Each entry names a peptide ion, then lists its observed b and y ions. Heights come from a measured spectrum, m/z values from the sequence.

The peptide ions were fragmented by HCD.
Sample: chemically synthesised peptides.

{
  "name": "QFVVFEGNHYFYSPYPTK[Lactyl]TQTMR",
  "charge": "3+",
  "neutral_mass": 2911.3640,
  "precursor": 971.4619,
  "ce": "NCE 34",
  "msms": [[1034.530, 100, "y8"], [1294.646, 50, "y10"], [1381.678, 25, "y11"], [375.203, 21, "b3"], [517.769, 20, "y8(2+)"], [276.134, 19, "b2"], [937.477, 14, "y7"], [636.313, 14, "y5"], [1544.741, 14, "y12"], [1197.593, 13, "y9"], [1691.810, 12, "y13"], [175.119, 12, "y1"], [836.429, 11, "y6"], [407.207, 5, "y3"], [535.266, 5, "y4"], [1269.592, 4, "y20(2+)"], [1854.873, 4, "y14"], [306.159, 3, "y2"], [1319.126, 3, "y21(2+)"], [1221.569, 3, "b10"], [474.271, 3, "b4"], [1531.700, 3, "b12"], [996.470, 2, "y15(2+)"], [1369.633, 2, "b22(2+)"], [469.242, 2, "y7(2+)"], [647.827, 2, "y10(2+)"]]
}

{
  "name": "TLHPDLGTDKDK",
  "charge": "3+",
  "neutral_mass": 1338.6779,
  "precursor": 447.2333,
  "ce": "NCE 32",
  "msms": [[147.113, 100, "y1"], [564.278, 34, "b5"], [352.198, 28, "b3"], [494.751, 27, "y9(2+)"], [390.235, 20, "y3"], [663.331, 19, "y6"], [563.280, 15, "y10(2+)"], [215.139, 13, "b2"], [262.140, 13, "y2"], [606.309, 13, "y5"], [282.642, 11, "b5(2+)"], [988.495, 9, "y9"], [388.711, 9, "y7(2+)"], [332.169, 8, "y6(2+)"], [734.383, 6, "b7"], [776.415, 5, "y7"], [891.442, 4, "y8"], [303.658, 2, "y5(2+)"], [449.251, 1, "b4"]]
}

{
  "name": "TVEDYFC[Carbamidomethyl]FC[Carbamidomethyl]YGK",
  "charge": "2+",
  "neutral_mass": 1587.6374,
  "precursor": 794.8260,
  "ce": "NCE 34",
  "msms": [[201.123, 100, "b2"], [834.327, 68, "y6"], [981.396, 57, "y7"], [527.228, 57, "y4"], [674.297, 53, "y5"], [1388.529, 49, "y10"], [367.198, 38, "y3"], [1144.459, 36, "y8"], [147.113, 35, "y1"], [1259.486, 32, "y9"], [204.134, 27, "y2"], [330.166, 17, "b3"], [445.193, 10, "b4"]]
}

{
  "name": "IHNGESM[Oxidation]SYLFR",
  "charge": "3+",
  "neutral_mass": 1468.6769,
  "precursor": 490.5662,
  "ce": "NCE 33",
  "msms": [[435.271, 100, "y3"], [685.367, 94, "y5"], [598.335, 47, "y4"], [322.187, 46, "y2"], [251.150, 42, "b2"], [175.119, 37, "y1"], [551.257, 19, "b5"], [638.289, 16, "b6"], [365.193, 11, "b3"], [422.215, 8, "b4"], [872.357, 6, "b8"], [785.325, 6, "b7"], [832.402, 2, "y6"], [436.682, 1, "b8(2+)"], [276.132, 1, "b5(2+)"], [919.434, 1, "y7"], [393.166, 1, "b7(2+)"], [319.648, 1, "b6(2+)"]]
}

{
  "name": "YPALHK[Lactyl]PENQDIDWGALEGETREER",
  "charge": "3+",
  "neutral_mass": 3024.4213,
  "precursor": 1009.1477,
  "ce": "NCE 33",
  "msms": [[1122.512, 100, "y19(2+)"], [716.844, 48, "y12(2+)"], [1222.570, 27, "y20(2+)"], [782.420, 22, "b6"], [1432.682, 20, "y12"], [1291.099, 19, "y21(2+)"], [332.160, 19, "b3"], [830.900, 18, "y14(2+)"], [582.303, 16, "b5"], [304.162, 14, "y2"], [175.119, 13, "y1"], [261.123, 11, "b2"], [438.712, 10, "y7(2+)"], [1383.160, 7, "y23(2+)"], [876.417, 7, "y7"], [445.245, 6, "b4"], [690.353, 4, "y5"], [1347.641, 4, "y22(2+)"], [1593.754, 4, "b13"], [345.680, 4, "y5(2+)"], [1073.985, 3, "y18(2+)"], [1365.643, 3, "b11"], [1660.792, 3, "y14"], [1246.602, 3, "y11"], [433.204, 3, "y3"], [774.358, 2, "y13(2+)"], [623.805, 2, "y11(2+)"], [1005.460, 2, "y8"], [1431.686, 2, "y24(2+)"], [683.325, 2, "b11(2+)"], [952.443, 2, "y16(2+)"], [888.413, 2, "y15(2+)"], [595.294, 2, "y10(2+)"], [559.775, 1, "y9(2+)"], [1361.641, 1, "b23(2+)"], [1189.581, 1, "y10"], [797.381, 1, "b13(2+)"], [1118.544, 1, "y9"], [1008.515, 1, "b8"], [1547.708, 1, "y13"], [918.931, 1, "b15(2+)"], [589.305, 1, "y4"], [819.396, 1, "y6"]]
}

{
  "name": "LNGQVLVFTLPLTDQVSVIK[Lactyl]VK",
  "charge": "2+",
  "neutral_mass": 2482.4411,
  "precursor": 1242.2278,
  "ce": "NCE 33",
  "msms": [[1398.820, 100, "y12"], [745.482, 35, "y6"], [512.283, 29, "b5"], [1760.020, 27, "y15"], [285.156, 27, "b3"], [446.297, 25, "y3"], [559.381, 20, "y4"], [413.214, 20, "b4"], [1612.952, 20, "y14"], [228.134, 18, "b2"], [1511.904, 15, "y13"], [972.609, 15, "y8"], [625.367, 13, "b6"], [658.450, 11, "y5"], [1188.683, 10, "y10"], [1859.089, 8, "y16"], [844.550, 7, "y7"], [1087.636, 7, "y9"], [724.435, 6, "b7"], [246.181, 5, "y2"], [1972.173, 5, "y17"], [1301.767, 4, "y11"], [147.113, 3, "y1"]]
}

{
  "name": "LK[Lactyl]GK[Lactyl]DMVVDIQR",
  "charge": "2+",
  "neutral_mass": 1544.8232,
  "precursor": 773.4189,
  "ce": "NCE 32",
  "msms": [[1232.630, 100, "y10"], [175.119, 60, "y1"], [314.207, 52, "b2"], [975.493, 47, "y8"], [531.289, 31, "y4"], [416.262, 30, "y3"], [729.425, 19, "y6"], [860.466, 19, "y7"], [630.357, 17, "y5"], [371.229, 16, "b3"], [303.178, 11, "y2"], [716.877, 11, "y11(2+)"], [916.481, 8, "b7"], [1175.609, 8, "y9"], [1015.549, 5, "b8"], [571.345, 4, "b4"], [686.363, 4, "b11(2+)"], [686.372, 4, "b5"], [1432.746, 2, "y11"], [616.819, 2, "y10(2+)"], [1130.576, 1, "b9"], [565.792, 1, "b9(2+)"], [365.216, 1, "y6(2+)"]]
}

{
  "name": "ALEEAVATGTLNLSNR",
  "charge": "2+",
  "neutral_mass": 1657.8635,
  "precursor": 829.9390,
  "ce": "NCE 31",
  "msms": [[1046.559, 100, "y10"], [975.522, 54, "y9"], [874.474, 53, "y8"], [1145.627, 39, "y11"], [514.251, 29, "b5"], [185.128, 27, "b2"], [175.119, 19, "y1"], [443.214, 18, "b4"], [1216.664, 17, "y12"], [314.171, 17, "b3"], [376.194, 15, "y3"], [817.453, 13, "y7"], [603.321, 10, "y5"], [489.278, 10, "y4"], [613.319, 8, "b6"], [716.405, 6, "y6"], [289.162, 6, "y2"], [943.473, 5, "b10"], [1345.707, 5, "y13"], [573.317, 4, "y11(2+)"], [785.404, 3, "b8"], [1474.750, 2, "y14"], [523.783, 1, "y10(2+)"], [842.425, 1, "b9"]]
}

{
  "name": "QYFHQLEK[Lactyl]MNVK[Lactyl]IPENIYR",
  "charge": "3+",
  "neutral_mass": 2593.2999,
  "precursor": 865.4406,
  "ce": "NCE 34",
  "msms": [[791.405, 100, "y6"], [1104.605, 34, "y8"], [904.489, 33, "y7"], [946.442, 12, "b7"], [1490.710, 10, "b11"], [1146.558, 10, "b8"], [573.783, 10, "b8(2+)"], [396.206, 9, "y6(2+)"], [175.119, 8, "y1"], [565.309, 8, "y4"], [1317.716, 7, "y10"], [1203.673, 7, "y9"], [694.352, 6, "y5"], [817.399, 5, "b6"], [704.315, 5, "b5"], [1277.598, 5, "b9"], [576.257, 4, "b4"], [338.182, 3, "y2"], [1391.641, 3, "b10"], [451.266, 2, "y3"], [696.324, 2, "b10(2+)"], [292.129, 2, "b2"], [745.858, 2, "b11(2+)"], [439.198, 1, "b3"], [1690.826, 1, "b12"], [452.748, 1, "y7(2+)"], [409.203, 1, "b6(2+)"], [639.303, 1, "b9(2+)"]]
}

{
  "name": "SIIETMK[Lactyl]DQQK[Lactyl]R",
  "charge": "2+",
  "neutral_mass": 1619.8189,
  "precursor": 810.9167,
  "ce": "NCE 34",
  "msms": [[1178.583, 100, "y8"], [1307.626, 88, "y9"], [201.123, 86, "b2"], [946.495, 84, "y6"], [746.379, 74, "y5"], [1077.536, 65, "y7"], [631.352, 54, "y4"], [175.119, 48, "y1"], [1420.710, 33, "y10"], [375.235, 28, "y2"], [314.207, 23, "b3"], [503.294, 22, "y3"], [443.250, 10, "b4"], [544.298, 7, "b5"], [473.751, 7, "y6(2+)"], [539.271, 4, "y7(2+)"], [589.795, 2, "y8(2+)"]]
}

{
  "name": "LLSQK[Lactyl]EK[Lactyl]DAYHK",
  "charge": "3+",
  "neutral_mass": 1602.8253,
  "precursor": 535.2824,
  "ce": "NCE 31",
  "msms": [[518.272, 100, "y4"], [689.336, 90, "y10(2+)"], [1162.574, 81, "y8"], [284.172, 76, "y2"], [633.299, 71, "y5"], [581.791, 65, "y8(2+)"], [147.113, 63, "y1"], [962.458, 56, "y7"], [833.415, 52, "y6"], [227.175, 49, "b2"], [447.235, 36, "y3"], [745.878, 18, "y11(2+)"], [417.211, 10, "y6(2+)"], [645.820, 7, "y9(2+)"], [314.207, 6, "b3"], [771.425, 5, "b6"], [259.640, 4, "y4(2+)"], [642.382, 4, "b5"], [317.153, 3, "y5(2+)"], [1157.605, 3, "b9"], [481.733, 3, "y7(2+)"], [543.787, 2, "b8(2+)"], [1086.568, 1, "b8"], [1290.632, 1, "y9"], [1377.664, 1, "y10"], [442.266, 1, "b4"]]
}

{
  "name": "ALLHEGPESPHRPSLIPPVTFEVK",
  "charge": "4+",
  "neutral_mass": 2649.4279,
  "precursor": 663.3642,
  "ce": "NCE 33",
  "msms": [[458.761, 100, "y8(2+)"], [811.426, 76, "b15(2+)"], [819.461, 73, "y7"], [916.494, 64, "b17(2+)"], [916.514, 64, "y8"], [867.968, 56, "b16(2+)"], [564.314, 22, "b5"], [662.841, 21, "b12(2+)"], [623.340, 20, "y5"], [754.884, 20, "b14(2+)"], [246.181, 20, "y2"], [802.425, 18, "b22(3+)"], [410.234, 18, "y7(2+)"], [435.271, 17, "b4"], [147.113, 14, "y1"], [722.408, 11, "y6"], [621.336, 11, "b6"], [185.128, 10, "b2"], [541.286, 8, "b15(3+)"], [847.431, 8, "b8"], [503.592, 6, "b14(3+)"], [578.981, 6, "b16(3+)"], [522.292, 6, "y4"], [934.463, 5, "b9"], [858.993, 5, "y15(2+)"], [1324.676, 4, "b12"], [663.887, 2, "y12(2+)"], [711.368, 2, "b13(2+)"], [611.332, 2, "b17(3+)"], [1168.575, 2, "b11"], [375.224, 2, "y3"], [1044.068, 1, "y19(2+)"], [298.213, 1, "b3"], [785.081, 1, "y21(3+)"], [822.776, 1, "y22(3+)"], [467.735, 1, "b9(2+)"], [602.009, 1, "y16(3+)"]]
}

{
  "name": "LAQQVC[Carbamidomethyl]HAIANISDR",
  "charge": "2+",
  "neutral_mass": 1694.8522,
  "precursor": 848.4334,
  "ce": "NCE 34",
  "msms": [[1156.553, 100, "y10"], [175.119, 67, "y1"], [859.463, 63, "y8"], [996.522, 56, "y9"], [675.342, 54, "y6"], [1255.621, 46, "y11"], [788.426, 41, "y7"], [313.187, 31, "b3"], [441.246, 23, "b4"], [1383.680, 21, "y12"], [908.441, 20, "b8"], [604.305, 19, "y5"], [377.178, 18, "y3"], [185.128, 12, "b2"], [578.780, 11, "y10(2+)"], [490.262, 10, "y4"], [540.314, 9, "b5"], [1021.525, 9, "b9"], [837.404, 7, "b7"], [791.891, 7, "y14(2+)"], [1206.605, 7, "b11"], [756.373, 7, "y13(2+)"], [498.765, 6, "y9(2+)"], [1511.738, 6, "y13"], [290.146, 6, "y2"], [1092.562, 5, "b10"], [692.344, 4, "y12(2+)"], [628.314, 3, "y11(2+)"]]
}